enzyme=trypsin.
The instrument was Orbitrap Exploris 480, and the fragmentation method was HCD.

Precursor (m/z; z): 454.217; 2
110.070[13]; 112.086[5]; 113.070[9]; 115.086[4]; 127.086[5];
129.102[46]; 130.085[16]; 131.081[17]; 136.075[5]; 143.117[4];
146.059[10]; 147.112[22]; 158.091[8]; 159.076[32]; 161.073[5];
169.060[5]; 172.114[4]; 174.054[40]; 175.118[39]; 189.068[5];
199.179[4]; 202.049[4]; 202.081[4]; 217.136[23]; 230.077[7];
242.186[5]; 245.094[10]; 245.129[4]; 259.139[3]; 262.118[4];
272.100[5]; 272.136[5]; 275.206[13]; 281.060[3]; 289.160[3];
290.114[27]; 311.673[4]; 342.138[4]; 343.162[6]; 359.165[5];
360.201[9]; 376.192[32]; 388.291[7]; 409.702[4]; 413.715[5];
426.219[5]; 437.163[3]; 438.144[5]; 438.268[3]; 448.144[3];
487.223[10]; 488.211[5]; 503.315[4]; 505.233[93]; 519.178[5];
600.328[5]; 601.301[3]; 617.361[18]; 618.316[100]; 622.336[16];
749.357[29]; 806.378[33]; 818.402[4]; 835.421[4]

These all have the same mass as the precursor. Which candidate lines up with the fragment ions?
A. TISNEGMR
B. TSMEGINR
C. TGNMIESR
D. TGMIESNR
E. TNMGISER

It is D, TGMIESNR.

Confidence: high, 99%
Interpreted peaks:
imm R-NH3	112.086
a2+	131.081
y1-NH3+	158.091
b2+	159.076
int(GM-CO)	161.073
y1+	175.118
int(GM)	189.068
int(SN)	202.081
int(MI-CO)	217.136
int(MI)	245.129
a3+	262.118
y2-NH3+	272.136
y2+	289.160
b3+	290.114
y3-NH3+	359.165
y3+	376.192
y4-H2O+	487.223
y4-NH3+	488.211
y4+	505.233
y5+	618.316
y6+	749.357
y7+	806.378